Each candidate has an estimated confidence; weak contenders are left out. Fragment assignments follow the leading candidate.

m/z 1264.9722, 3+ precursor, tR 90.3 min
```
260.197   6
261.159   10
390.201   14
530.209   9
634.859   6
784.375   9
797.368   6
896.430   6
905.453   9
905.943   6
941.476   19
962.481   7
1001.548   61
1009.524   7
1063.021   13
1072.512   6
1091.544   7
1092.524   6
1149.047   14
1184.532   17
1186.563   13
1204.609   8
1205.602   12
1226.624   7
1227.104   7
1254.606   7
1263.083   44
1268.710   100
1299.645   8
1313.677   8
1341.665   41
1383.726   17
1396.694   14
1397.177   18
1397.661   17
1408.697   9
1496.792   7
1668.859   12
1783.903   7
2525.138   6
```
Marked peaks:
- y(2), 260.197
- b(2), 261.159
- b(3), 390.201
- int. PSTED, 530.209
- y(12) 2+, 634.859
- b(13) 2+, 784.375
- b(15)-H2O 2+, 896.430
- b(15) 2+, 905.453
- b(8), 962.481
- y(9), 1001.548
- b(18) 2+, 1063.021
- b(9), 1091.544
- b(20) 2+, 1149.047
- b(10), 1204.609
- b(21) 2+, 1205.602
- y(23) 2+, 1226.624
- b(22)-NH3 2+, 1254.606
- b(22) 2+, 1263.083
- y(12), 1268.710
- a(11), 1313.677
- b(11), 1341.665
- y(13), 1383.726
- b(25) 2+, 1396.694
- y(14), 1496.792
- y(16), 1668.859
- y(17), 1783.903
Suggested sequence: FLELSKEDELHPELESLDGDLDPGLPSTEDVILK [90%]
Mods: none; Formula: C168H266N38O61; Error: +1.8 ppm; Share of listed intensity explained: 76%; Cleavages seen: 15 of 33; Source protein: ARF GTPase-activating protein GIT1 (Git1, Q68FF6); Position in protein: 624-657; Taxon: Mus musculus; Observed mass: 3791.895 Da; Order taken from the database: F1-L2, L4-D8, P12-E13, L14-E15, S16-L17, G19-D20, P23-L25, P26-I32, L33-K34

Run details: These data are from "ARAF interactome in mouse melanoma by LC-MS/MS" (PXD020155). The sample originates from Mus musculus. The sample: strain: NRAS-mutated mouse melanoma cells; material: cultured melanoma cells; medium: HAM F-12 with 10% fetal bovine serum; extract: anti-ARAF immunoprecipitation, on-bead tryptic digest. Digestion: trypsin. The mass spectrometer used was Q Exactive HF-X, with HCD as the fragmentation method.